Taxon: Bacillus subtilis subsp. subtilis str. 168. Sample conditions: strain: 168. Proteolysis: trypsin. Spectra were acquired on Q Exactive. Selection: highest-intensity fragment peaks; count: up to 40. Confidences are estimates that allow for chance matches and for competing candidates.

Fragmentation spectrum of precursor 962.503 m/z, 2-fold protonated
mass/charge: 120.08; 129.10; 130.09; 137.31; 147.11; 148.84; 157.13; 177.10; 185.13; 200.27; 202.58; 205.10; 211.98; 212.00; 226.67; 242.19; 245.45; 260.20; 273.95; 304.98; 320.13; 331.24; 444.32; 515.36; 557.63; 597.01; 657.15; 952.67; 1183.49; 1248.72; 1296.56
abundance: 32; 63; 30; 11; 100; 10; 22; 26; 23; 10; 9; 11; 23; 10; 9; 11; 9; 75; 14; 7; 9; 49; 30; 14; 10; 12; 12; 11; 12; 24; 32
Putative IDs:
  GFDGDALEEVGAIIALALK plus a sodium ion in place of a proton (+21.982 Da), site not determined | probable
Protein: Serine hydroxymethyltransferase (glyA, P39148)
Position in protein: 367-385
Protein's organism: Bacillus subtilis
Observed mass: 1922.991 Da
Ion assignments:
mz,ion
120.08,immonium F
129.10,y1-H2O
130.09,y1-NH3
147.11,y1
157.13,internal AL-CO
177.10,a2
185.13,internal AL
205.10,b2
242.19,y2-H2O
260.20,y2
320.13,b3
331.24,y3
444.32,y4
515.36,y5
1183.49,b12
1248.72,y12